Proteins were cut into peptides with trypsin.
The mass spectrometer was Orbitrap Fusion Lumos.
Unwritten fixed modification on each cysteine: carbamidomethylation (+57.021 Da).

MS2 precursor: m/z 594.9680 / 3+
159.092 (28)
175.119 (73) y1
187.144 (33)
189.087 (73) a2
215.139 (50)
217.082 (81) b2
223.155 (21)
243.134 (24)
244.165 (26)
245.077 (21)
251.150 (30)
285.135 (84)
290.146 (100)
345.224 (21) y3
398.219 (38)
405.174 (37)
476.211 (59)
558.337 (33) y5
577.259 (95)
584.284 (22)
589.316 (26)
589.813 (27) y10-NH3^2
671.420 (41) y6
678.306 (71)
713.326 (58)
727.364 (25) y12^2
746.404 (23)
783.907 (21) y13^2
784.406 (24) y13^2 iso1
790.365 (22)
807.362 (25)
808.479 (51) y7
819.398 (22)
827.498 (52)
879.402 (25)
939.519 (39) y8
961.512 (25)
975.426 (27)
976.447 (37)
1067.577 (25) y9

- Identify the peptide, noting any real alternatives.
  SELEEQQMHLNVGLR, probability 99%
Probably co-isolated: FHLGEEFDETTADDR (3+, m/z 594.59): b2 285.135, y2 290.146, b3 398.219, y3 405.174, y4 476.211, y5 577.259, b5 584.284, y6 678.306, b6 713.326, b8 975.426